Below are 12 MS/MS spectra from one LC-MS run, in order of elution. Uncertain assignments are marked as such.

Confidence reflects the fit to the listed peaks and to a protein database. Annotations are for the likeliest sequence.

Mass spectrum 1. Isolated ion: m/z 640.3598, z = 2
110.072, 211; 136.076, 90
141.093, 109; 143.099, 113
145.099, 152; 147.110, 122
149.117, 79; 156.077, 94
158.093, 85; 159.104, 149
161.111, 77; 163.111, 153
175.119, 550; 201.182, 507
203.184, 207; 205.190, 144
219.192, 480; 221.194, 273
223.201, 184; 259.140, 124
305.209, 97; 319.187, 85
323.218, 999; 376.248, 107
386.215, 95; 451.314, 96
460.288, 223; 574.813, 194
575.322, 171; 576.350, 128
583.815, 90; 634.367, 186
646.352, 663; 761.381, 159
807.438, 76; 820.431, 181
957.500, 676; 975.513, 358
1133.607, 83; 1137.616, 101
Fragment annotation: 158.093: y1-NH3, 175.119: y1, 259.140: y2-NH3, 460.288: y4, 634.367: b3, 646.352: y6, 761.381: y7, 820.431: b5
Peptide matches: {"(itraq8)-LTDGEIATR": "firm, 98%"}

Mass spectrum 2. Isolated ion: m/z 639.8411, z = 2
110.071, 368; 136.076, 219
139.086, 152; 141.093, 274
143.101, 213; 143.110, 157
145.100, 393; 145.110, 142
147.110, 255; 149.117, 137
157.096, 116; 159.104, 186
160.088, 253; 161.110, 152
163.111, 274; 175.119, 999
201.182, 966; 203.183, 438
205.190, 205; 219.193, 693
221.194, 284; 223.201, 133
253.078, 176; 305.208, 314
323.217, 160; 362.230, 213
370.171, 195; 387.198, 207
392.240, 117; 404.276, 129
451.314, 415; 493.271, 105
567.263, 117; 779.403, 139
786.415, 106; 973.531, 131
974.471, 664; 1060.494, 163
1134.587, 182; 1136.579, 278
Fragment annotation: 175.119: y1, 362.230: b1, 370.171: y3-NH3, 387.198: y3, 493.271: b2, 779.403: b5, 786.415: y7
Peptide matches: {"(itraq8)-GMAQSIPDR": "firm, 98%"}

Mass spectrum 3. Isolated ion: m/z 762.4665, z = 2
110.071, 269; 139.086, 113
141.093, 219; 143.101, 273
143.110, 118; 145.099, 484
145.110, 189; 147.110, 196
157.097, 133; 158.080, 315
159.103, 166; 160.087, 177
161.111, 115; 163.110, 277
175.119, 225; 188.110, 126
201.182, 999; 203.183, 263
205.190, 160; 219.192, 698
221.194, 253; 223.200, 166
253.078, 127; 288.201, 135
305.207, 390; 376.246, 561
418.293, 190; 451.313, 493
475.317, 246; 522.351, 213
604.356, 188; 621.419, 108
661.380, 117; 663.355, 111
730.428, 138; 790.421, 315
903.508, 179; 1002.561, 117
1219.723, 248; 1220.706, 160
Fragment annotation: 451.313: y1, 522.351: y2, 621.419: y3, 661.380: b3, 790.421: b4, 903.508: b5, 1002.561: b6
Peptide matches: {"(itraq8)-DLQELVAK(itraq8)": "good, 95%"}

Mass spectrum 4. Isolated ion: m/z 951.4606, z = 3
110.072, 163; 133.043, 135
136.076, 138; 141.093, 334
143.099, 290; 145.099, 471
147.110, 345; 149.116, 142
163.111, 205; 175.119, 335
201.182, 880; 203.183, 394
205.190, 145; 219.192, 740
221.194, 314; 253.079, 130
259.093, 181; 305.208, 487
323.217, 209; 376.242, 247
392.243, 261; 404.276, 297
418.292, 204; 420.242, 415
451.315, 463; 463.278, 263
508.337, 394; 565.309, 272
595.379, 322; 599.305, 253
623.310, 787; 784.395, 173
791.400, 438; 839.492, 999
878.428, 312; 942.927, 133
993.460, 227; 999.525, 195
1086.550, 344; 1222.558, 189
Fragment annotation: 133.043: immonium C(cam), 305.208: whole tag, 392.243: b1, 420.242: y5^2+, 451.315: y1, 463.278: b2, 508.337: y2, 623.310: b3, 791.400: b5, 839.492: y5, 878.428: b6, 993.460: b7, 999.525: y6, 1086.550: y7, 1222.558: b10
Peptide matches: {"(itraq8)-SAC(cam)PASN(deam)GTATAN(deam)GSLSC(cam)PFSGK(itraq8)": "good, 85%", "(itraq8)-SAC(cam)PASN(deam)GTATANGSLSC(cam)PFSGK(itraq8) at M+1": "speculative, 15%"}

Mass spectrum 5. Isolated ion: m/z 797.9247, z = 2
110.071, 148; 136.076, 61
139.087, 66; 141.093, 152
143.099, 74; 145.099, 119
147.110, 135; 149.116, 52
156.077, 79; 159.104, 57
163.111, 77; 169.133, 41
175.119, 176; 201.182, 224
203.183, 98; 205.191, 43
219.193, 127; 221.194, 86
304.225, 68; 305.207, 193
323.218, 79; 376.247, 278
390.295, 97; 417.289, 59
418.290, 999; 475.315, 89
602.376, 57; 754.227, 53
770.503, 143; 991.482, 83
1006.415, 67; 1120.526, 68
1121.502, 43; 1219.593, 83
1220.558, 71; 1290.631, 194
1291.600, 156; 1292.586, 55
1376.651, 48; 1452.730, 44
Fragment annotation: 175.119: y1, 376.247: b1, 475.315: b2, 991.482: y8, 1120.526: y9, 1219.593: y10
Peptide matches: {"(itraq8)-AVEGMVQVC(pam)QR": "speculative, 35%", "other": "fair, 65%"}

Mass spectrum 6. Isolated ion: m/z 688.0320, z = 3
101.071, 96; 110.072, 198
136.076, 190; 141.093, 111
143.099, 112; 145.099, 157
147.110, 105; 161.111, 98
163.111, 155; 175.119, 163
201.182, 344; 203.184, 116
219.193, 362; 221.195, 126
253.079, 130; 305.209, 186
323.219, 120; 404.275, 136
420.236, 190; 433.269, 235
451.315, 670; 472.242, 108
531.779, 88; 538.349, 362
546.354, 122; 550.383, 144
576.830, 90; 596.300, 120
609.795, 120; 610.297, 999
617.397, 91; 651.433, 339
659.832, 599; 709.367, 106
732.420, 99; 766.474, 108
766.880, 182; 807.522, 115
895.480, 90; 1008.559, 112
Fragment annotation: 101.071: immonium Q, 433.269: b1, 451.315: y1, 538.349: y2, 546.354: b2, 617.397: b3, 651.433: y3, 732.420: b4, 766.474: y4
Peptide matches: {"(itraq8)-QLADGSGDTFDLSK(itraq8)": "firm, 99%"}

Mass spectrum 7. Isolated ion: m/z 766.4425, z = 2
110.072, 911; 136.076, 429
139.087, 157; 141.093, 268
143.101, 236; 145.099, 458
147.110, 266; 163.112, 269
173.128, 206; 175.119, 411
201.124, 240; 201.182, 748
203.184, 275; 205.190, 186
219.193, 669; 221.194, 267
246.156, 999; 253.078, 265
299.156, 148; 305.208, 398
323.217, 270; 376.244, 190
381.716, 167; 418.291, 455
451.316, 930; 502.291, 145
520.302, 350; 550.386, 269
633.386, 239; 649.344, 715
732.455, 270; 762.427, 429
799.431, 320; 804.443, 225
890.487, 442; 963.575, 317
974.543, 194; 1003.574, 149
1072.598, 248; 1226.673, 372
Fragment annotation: 175.119: y1, 246.156: y2, 502.291: b2-H2O, 520.302: b2, 633.386: b3, 732.455: b4, 799.431: y7
Peptide matches: {"(itraq8)-TNIVPIVEDAR at M+1": "firm, 99%"}

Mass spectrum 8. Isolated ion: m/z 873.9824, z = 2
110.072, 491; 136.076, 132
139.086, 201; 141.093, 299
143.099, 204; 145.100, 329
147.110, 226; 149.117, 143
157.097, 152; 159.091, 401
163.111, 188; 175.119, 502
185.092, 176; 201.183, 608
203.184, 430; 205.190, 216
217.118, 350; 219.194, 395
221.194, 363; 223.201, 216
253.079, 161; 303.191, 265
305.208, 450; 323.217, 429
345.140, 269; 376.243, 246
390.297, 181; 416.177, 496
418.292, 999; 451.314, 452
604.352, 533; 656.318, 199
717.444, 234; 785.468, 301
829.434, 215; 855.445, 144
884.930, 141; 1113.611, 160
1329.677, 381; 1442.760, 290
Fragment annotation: 175.119: y1, 390.297: a1, 418.292: b1, 785.468: y7, 1113.611: y11, 1329.677: y13
Peptide matches: {"(itraq8)-ISEGGVDIANVVNR": "fair, 70%", "other": "speculative, 30%"}

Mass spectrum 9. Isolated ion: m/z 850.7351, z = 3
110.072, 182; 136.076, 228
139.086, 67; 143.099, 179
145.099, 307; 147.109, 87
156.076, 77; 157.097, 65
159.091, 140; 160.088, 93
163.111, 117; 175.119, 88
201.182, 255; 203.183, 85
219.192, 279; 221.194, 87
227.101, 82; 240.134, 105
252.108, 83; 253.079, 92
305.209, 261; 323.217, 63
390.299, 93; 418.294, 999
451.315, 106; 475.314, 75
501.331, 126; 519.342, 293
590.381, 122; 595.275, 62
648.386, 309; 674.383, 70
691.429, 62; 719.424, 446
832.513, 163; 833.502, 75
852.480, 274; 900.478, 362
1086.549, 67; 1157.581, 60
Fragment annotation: 110.072: immonium H, 159.091: immonium W, 175.119: y1, 252.108: b2, 674.383: y6, 900.478: y8, 1086.549: y9, 1157.581: y10
Peptide matches: {"NHNTIDTADQDPAAWPEVAEISR": "good, 90%"}

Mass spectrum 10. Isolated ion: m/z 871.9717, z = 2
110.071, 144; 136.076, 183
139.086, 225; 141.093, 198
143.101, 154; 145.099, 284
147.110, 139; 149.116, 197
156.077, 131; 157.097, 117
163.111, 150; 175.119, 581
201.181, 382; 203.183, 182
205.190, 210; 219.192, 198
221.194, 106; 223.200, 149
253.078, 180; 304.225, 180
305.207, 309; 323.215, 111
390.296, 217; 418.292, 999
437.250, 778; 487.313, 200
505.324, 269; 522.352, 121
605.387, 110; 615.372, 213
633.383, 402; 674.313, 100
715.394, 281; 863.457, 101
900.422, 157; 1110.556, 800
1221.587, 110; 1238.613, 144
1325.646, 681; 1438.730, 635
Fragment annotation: 136.076: immonium Y, 175.119: y1, 390.296: a1, 418.292: b1, 437.250: y3, 487.313: b2-H2O, 505.324: b2, 605.387: a3, 615.372: b3-H2O, 633.383: b3, 674.313: internal PLSFND, 863.457: p-NH3^2+, 900.422: y7, 1110.556: y9, 1221.587: y10-NH3, 1238.613: y10, 1325.646: y11
Peptide matches: {"(itraq8)-LSQPLSFNDYVR": "fair, 75%", "other": "speculative, 25%"}

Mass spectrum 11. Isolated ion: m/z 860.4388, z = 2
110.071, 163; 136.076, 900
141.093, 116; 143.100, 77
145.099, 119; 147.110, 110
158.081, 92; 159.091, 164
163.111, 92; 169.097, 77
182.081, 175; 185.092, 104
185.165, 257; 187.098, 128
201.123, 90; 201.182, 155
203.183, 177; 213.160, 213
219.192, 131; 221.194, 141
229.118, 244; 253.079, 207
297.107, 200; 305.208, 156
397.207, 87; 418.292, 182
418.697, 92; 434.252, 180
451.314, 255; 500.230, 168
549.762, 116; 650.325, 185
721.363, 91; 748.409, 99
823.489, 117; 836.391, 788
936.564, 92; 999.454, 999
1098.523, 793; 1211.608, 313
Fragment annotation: 136.076: immonium Y, 182.081: y1, 185.165: internal VL-CO, 201.123: internal LD-CO, 213.160: internal VL, 229.118: internal LD, 297.107: y2, 434.252: b1, 650.325: b3, 721.363: b4, 836.391: b5, 999.454: b6, 1098.523: b7, 1211.608: b8
Peptide matches: {"(itraq8)-ETDADYVLVLDY": "firm, 99%"}

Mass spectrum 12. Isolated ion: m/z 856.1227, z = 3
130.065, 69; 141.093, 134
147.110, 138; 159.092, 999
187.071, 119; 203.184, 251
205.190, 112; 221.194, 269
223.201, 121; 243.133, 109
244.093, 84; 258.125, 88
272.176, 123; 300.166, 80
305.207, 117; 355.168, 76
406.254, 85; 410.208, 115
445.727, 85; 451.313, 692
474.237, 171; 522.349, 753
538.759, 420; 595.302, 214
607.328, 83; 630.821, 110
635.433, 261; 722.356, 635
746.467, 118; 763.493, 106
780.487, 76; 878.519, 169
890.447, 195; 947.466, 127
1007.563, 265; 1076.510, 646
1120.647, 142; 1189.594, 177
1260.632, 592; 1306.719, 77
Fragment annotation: 159.092: immonium W, 187.071: internal GE, 243.133: internal EL, 244.093: internal DQ, 406.254: b1, 451.313: y1, 522.349: y2, 607.328: b3, 635.433: y3, 722.356: b4, 746.467: y4-NH3, 763.493: y4, 878.519: y5, 890.447: b6, 947.466: b7, 1007.563: y6, 1076.510: b8, 1120.647: y7, 1189.594: b9, 1260.632: b10, 1306.719: y8
Peptide matches: {"(itraq8)-TSNDPAGELAWLEDQLAK(itraq8)": "firm, 99%"}

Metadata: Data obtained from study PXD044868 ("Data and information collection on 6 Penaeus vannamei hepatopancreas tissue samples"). In terms of species, the sample is from Penaeus vannamei. Experimental condition: material: hepatopancreas; treatment: white spot syndrome virus infection; time: 12 h post infection. Digestion protease: trypsin. The experiment used Q Exactive HF as its mass spectrometer.